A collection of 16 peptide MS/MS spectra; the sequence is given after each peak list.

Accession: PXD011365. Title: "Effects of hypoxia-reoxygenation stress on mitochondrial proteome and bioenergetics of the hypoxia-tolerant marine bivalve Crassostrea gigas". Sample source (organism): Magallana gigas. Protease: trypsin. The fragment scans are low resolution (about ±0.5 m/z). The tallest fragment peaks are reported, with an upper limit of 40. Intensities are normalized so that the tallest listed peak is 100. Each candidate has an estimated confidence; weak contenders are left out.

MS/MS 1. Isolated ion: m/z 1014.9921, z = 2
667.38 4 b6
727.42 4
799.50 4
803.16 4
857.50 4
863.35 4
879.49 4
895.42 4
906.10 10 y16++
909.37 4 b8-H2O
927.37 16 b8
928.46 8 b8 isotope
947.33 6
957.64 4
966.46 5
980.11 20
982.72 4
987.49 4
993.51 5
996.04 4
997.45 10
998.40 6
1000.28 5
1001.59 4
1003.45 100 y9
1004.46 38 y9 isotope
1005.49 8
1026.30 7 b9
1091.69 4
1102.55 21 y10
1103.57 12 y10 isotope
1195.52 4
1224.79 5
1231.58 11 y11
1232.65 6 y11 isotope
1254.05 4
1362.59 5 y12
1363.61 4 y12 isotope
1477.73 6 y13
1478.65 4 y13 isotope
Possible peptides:
1. AFYGLDMEVPTSEMALVR [very likely, 90%]
Order taken from the database: A1-F2, Y3-L5, P10-R18

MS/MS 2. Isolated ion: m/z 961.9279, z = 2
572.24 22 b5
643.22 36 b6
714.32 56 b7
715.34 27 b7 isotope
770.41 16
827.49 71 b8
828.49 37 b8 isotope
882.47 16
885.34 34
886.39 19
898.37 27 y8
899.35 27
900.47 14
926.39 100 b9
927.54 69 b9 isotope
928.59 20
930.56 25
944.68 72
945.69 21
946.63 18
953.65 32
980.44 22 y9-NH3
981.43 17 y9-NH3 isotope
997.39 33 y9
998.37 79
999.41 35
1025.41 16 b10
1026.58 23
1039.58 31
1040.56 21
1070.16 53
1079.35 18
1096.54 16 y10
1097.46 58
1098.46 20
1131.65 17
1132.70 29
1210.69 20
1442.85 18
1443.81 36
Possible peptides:
1. [+42.0106]-GDEDIAALVVDNGTGM[+15.9949]C[+57.0215]K [very likely, 90%]
From protein: Actin (act, C4NY58) | Location: 2-19 | Order taken from the database: G1-I5, D11-K18

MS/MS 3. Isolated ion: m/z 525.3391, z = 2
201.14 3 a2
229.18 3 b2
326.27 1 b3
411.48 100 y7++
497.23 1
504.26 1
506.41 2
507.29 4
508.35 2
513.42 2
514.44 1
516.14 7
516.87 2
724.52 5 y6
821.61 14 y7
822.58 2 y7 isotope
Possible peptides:
1. DLPPILLLR [very likely, 90%]
Order taken from the database: D1-L2, P4-R9

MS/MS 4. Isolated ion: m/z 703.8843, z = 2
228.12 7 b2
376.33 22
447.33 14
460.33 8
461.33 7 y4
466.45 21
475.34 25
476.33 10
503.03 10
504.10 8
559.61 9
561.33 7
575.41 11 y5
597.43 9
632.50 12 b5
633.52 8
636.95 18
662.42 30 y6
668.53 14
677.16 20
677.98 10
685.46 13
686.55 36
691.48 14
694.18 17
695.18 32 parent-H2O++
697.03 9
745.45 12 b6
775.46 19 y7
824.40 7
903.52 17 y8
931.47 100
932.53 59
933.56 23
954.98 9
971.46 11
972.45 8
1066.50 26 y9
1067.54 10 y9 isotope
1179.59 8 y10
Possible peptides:
1. LNIYQLSNSNLK [near certain, 99%]
Order taken from the database: L1-N2, S9-K12

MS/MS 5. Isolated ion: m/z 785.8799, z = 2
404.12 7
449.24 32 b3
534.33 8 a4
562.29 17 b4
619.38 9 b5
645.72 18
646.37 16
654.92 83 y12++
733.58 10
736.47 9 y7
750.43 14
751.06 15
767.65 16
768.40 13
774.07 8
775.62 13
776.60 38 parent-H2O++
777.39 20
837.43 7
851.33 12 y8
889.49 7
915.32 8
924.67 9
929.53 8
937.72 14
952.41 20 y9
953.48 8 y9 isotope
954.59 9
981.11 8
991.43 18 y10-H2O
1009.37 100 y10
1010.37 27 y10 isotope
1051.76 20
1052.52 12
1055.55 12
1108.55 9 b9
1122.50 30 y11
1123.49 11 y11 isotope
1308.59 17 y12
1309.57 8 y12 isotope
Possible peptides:
1. YVWIGTDSWGTSAK [near certain, 99%]
From protein: G-protein coupled receptors family 3 profile domain-containing protein (A0A8W8K829) | Location: 270-283 | Order taken from the database: Y1-V2, S8-W9, G10-K14

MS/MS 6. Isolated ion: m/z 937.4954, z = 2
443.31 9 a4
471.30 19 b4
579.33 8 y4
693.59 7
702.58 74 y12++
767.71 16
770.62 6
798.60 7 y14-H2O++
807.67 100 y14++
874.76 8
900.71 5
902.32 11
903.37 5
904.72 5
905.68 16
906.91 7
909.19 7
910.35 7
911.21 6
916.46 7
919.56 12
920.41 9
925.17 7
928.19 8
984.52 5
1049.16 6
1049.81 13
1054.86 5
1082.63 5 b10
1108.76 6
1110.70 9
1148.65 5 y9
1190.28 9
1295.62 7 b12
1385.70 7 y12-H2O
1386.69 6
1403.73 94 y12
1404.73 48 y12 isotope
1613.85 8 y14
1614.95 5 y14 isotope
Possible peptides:
1. M[+15.9949]LPIPGTDLQNVYQLR [very likely, 90%]
Order taken from the database: M1-L2, P3-I4, P5-T7, D8-Q10, N11-V12, Y13-R16

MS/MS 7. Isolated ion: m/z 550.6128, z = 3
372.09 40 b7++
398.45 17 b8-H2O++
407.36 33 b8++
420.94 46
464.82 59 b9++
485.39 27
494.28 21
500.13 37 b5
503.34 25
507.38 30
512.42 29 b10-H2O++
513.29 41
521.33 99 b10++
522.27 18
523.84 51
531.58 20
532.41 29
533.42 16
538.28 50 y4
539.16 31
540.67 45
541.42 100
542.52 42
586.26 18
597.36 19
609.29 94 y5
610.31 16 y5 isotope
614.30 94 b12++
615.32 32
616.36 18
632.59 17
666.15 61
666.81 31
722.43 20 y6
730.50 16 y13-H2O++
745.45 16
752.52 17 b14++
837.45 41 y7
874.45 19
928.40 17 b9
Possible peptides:
1. ATNRGELADLANNYK [near certain, 99%]
Order taken from the database: A1-G5, E6-L7, N13-Y14

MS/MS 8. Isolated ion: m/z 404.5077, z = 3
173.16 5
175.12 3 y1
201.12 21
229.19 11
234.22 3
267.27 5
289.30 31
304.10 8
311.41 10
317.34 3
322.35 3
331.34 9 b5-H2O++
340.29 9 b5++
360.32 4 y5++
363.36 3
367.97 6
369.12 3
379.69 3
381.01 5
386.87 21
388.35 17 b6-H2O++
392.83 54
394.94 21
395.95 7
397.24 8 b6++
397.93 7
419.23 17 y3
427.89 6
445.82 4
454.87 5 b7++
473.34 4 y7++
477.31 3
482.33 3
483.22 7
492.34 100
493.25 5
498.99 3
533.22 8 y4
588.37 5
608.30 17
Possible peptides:
1. EHPEWNDER [near certain, 99%]
Order taken from the database: E1-H2, P3-E4

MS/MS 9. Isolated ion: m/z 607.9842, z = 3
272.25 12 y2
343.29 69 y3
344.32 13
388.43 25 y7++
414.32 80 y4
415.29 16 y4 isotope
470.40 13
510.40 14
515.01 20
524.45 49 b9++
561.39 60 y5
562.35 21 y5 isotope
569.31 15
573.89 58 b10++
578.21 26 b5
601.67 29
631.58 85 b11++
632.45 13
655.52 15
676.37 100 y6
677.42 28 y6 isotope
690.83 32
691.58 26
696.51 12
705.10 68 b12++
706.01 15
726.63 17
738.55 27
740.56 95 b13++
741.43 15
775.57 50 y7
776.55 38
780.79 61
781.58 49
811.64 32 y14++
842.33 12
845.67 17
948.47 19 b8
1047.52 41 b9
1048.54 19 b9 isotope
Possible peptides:
1. LSDDFKEIVVDFAAPR [near certain, 99%]
Order taken from the database: L1-S2, D3-F5, K6-I8, P15-R16

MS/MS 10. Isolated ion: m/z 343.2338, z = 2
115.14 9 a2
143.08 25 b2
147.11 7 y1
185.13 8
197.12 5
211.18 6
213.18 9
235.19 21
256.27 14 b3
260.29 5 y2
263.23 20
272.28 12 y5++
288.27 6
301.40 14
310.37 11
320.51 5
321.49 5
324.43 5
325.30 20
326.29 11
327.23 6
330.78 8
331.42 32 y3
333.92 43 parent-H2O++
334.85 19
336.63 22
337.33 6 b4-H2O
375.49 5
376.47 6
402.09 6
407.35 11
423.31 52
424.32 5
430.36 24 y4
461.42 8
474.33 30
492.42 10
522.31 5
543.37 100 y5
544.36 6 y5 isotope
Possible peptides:
1. AALVALK [near certain, 98%]
Order taken from the database: none

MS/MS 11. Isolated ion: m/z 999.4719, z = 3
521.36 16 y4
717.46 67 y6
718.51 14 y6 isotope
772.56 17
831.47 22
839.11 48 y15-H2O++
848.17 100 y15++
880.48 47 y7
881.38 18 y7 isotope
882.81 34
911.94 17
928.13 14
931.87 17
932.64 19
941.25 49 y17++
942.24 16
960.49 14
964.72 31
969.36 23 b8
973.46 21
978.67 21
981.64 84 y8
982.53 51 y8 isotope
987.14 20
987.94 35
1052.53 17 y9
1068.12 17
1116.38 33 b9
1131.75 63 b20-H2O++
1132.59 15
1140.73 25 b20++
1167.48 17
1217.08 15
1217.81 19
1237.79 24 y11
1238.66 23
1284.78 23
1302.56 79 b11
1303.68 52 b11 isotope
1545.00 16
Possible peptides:
1. FVVYDEDTFGEPNFVGQATYPVTC[+57.0215]LK [very likely, 90%]
Order taken from the database: F1-T8, G10-E11, P12-V15, G16-Q17, P21-V22, T23-K26

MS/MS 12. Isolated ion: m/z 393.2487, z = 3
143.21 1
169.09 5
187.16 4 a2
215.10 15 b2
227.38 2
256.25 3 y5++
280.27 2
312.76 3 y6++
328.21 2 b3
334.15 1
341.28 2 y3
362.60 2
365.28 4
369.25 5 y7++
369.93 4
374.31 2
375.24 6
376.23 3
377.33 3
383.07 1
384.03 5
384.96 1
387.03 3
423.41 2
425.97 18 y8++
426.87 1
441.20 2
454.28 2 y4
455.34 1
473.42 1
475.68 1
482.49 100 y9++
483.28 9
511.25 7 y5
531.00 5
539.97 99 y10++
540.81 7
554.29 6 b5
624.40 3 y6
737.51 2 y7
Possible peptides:
1. VDILLIGLGHK [near certain, 99%]
From protein: NADH dehydrogenase [ubiquinone] 1 alpha subcomplex assembly factor 3 (A0A8W8HVX4) | Location: 104-114 | Order taken from the database: G9-K11

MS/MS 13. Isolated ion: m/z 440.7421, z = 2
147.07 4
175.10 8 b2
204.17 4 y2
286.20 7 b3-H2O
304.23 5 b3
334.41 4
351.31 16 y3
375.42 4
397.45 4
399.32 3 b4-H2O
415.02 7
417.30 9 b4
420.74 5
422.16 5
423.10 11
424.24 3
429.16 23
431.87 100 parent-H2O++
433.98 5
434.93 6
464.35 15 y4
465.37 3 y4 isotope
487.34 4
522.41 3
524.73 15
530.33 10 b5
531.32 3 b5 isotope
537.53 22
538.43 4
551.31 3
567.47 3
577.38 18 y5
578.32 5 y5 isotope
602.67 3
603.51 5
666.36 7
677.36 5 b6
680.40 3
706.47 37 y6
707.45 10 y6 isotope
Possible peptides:
1. SSELLFGK [very likely, 95%]
2. SSEILFGK [long shot, 5%]
These differ only by I and L, which have the same mass.
Order taken from the database: G7-K8

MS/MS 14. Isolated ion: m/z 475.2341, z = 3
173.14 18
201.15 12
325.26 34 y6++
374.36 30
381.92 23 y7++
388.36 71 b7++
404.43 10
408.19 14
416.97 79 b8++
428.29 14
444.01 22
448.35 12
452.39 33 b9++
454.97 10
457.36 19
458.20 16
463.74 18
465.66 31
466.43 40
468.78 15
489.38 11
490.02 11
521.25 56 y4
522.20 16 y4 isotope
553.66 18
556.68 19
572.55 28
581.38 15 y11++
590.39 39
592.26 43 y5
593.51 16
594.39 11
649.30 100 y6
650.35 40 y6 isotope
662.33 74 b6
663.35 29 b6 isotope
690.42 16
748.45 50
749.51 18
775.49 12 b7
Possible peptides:
1. FDLTANLGADC[+57.0215]VK [very likely, 90%]
Order taken from the database: F1-D2, L3-N6, D10-K13

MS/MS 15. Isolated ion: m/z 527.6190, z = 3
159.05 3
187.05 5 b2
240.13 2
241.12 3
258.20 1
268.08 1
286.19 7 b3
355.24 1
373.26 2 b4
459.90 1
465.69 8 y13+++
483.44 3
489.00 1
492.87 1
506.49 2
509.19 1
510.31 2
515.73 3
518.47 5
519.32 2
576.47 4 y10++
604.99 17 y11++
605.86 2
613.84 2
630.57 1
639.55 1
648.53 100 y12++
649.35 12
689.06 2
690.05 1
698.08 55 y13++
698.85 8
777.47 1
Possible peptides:
1. DAVSGWGGIVHIIEK [very likely, 90%]
Order taken from the database: D1-A2, W6-K15

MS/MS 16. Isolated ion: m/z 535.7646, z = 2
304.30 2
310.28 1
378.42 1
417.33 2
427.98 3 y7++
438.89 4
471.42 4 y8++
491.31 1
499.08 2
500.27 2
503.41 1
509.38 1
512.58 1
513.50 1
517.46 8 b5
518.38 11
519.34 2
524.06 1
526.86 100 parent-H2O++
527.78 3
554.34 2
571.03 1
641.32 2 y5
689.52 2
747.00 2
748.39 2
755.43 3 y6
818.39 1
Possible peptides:
1. ESVNSHIER [near certain, 99%]
Order taken from the database: H6-R9